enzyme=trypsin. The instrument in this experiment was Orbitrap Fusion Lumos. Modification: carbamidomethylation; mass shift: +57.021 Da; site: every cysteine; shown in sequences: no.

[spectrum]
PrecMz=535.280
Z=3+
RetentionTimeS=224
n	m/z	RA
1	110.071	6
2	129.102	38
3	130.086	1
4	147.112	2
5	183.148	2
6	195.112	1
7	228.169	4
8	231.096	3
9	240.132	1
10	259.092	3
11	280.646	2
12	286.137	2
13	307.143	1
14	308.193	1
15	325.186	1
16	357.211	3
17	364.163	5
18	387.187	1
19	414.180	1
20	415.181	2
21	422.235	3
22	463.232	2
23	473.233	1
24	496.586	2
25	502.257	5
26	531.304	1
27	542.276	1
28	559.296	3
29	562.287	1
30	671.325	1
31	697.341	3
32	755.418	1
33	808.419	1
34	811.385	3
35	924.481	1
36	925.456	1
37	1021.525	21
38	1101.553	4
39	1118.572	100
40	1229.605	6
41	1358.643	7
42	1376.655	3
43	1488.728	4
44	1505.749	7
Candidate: VKEEPPINHPVGCK (prob. 99%)
Modifications: only the fixed ones
Elemental formula: C70H114N20O21S
Calculated mass: 1602.8188 Da
Backbone bonds with an ion: 12 of 13
Peak identities:
y1 147.112
y2 307.143
y3 364.163
y4 463.232
y5 2+ 280.646
y6 697.341
y7 811.385
y9 1021.525
y10 1118.572
y12 1376.655
y13 3+ 502.257
b2 228.169
b3 357.211
y1-H2O 129.102
y1-NH3 130.086
y10-NH3 1101.553
y11-H2O 1229.605
y12-H2O 1358.643
internal-PP 195.112
internal-EE-CO 231.096
internal-EE 259.092
internal-PPI 308.193
internal-PIN 325.186
internal-KEE 387.187
internal-PVGC 414.180
internal-PPIN 422.235
internal-PPINH 559.296
imm. H 110.071